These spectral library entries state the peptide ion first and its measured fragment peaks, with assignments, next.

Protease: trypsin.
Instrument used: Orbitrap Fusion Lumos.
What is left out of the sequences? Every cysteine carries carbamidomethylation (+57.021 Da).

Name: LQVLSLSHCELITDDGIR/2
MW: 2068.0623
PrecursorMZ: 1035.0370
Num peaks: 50
110.071 67 immonium H
129.136 25
131.117 119
175.119 151 y1
178.211 125
200.140 36 QV-28 internal
213.159 48 VL internal
225.099 69 SH internal
225.123 120 b2-17
228.134 45 QV internal
242.150 981 b2
254.037 39
276.616 35
289.669 40
290.080 33 CE internal
296.197 35
298.094 35 HC internal
324.190 54 b3-17
341.217 420 b3
345.224 878 y3
385.129 46 SHC internal
393.215 48
409.282 38
410.239 87
460.251 406 y4
514.164 39
523.324 103 b5-18
575.283 68 y5
627.255 67
676.329 229 y6
748.369 51
789.409 138 y7
808.390 176 y14^2
827.382 43
855.928 43 y15-18^2
864.927 72 y15^2
902.482 155
1031.535 171 y9
1167.575 71 b10
1174.551 49
1191.563 542 y10
1280.636 54
1328.621 543 y11
1397.656 48 y12-18
1415.654 753 y12
1528.748 93 y13
1615.768 271 y14
1728.871 56 y15
1827.922 222 y16
2069.054 999 precursor
Match probability: 99%